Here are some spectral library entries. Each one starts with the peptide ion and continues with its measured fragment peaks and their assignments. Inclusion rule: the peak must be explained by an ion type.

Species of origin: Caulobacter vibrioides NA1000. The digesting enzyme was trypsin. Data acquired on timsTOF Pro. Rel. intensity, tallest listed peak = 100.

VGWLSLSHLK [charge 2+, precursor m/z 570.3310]
201.12 4 (internal LS); 244.11 19 (internal GW); 260.20 9 (y2); 338.18 7 (internal LSH); 343.18 32 (b3); 357.19 2 (internal GWL); 397.26 7 (y3); 425.21 5 (internal SLSH); 444.23 3 (internal GWLS); 466.27 3 (y4-H2O)
484.29 25 (y4); 520.80 8 (y9++); 521.30 9 (y9++ isotope); 597.37 6 (y5); 684.40 93 (y6); 779.48 6 (y7-H2O); 797.48 100 (y7); 983.57 13 (y8); 1040.59 13 (y9); 1139.66 13 (prec)
Estimated confidence: confident

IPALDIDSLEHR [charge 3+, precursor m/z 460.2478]
282.18 30 (b3); 294.17 23 (y2-H2O); 312.18 16 (y2); 378.69 19 (y6++); 397.21 85 (internal PALD); 435.23 21 (y7++); 441.22 84 (y3); 510.29 42 (b5); 540.28 40 (y9-H2O++); 549.28 16 (y9++)
554.31 19 (y4); 641.33 100 (y5); 756.37 85 (y6); 869.45 36 (y7); 984.47 70 (y8)
Estimated confidence: confident